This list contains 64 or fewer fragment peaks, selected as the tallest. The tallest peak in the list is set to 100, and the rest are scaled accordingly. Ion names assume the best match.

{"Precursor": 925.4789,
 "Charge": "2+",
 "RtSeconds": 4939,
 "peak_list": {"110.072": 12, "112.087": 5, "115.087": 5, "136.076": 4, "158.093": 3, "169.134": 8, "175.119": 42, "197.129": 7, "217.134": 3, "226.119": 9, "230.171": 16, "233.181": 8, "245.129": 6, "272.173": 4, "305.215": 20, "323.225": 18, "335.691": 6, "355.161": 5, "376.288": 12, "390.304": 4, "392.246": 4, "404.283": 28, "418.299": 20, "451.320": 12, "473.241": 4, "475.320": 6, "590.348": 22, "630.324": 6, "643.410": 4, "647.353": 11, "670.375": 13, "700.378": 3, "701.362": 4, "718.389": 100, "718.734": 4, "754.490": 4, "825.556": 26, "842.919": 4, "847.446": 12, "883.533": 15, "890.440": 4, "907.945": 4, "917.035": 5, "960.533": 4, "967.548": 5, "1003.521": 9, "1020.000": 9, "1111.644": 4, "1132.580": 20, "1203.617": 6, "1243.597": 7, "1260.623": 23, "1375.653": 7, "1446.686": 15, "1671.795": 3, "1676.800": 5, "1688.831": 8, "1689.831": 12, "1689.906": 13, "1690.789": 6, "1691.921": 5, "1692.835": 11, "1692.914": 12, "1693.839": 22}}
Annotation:
175.119  y1 +R
647.353  y5
718.389  y6 +A
890.440  y8 +GD
1003.521  y9 +L
1260.623  y11 +QE
1375.653  y12 +D
1446.686  y13 +A
404.283  b1 +[+304.2071]-V
475.320  b2 +A
590.348  b3 +D
847.446  b5 +QE
960.533  b6 +L
1132.580  b8 +GD
1203.617  b9 +A
158.093  y1-NH3
630.324  y5-NH3
700.378  y6-H2O
701.362  y6-NH3
1243.597  y11-NH3
376.288  a1
217.134  int(PF-CO)
245.129  int(PF)
473.241  int(PFLD)
112.087  Imm-R-NH3
305.215  whole tag
Best match: [+304.2071]-VADQELGDAPFLDR
Assignment confidence: 0.90
Alternative assignments: none
Modifications: a TMTpro tag on the N-terminus
Elemental formula: C75[13C]7H129N19[15N]2O27
Precursor mass error: -5.9 ppm
Matched intensity: 53%
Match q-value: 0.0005
Protein match: Non-structural protein 1 (NS1, A0A4Y5FK67)
Species: Influenza A
Further peaks fit a co-eluting peptide: [+304.2071]-STFVLDEFK[+304.2071]R, charge 2, m/z 925.54; its peaks: y3 754.490, y4 883.533, b6 967.548, y6 1111.644

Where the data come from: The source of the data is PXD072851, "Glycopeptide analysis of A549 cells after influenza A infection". Experimental condition: organism: Homo sapiens; influenza A virus; strain: A549; material: cells; fraction: F14. Cleaved with trypsin. Peptides were fragmented with HCD.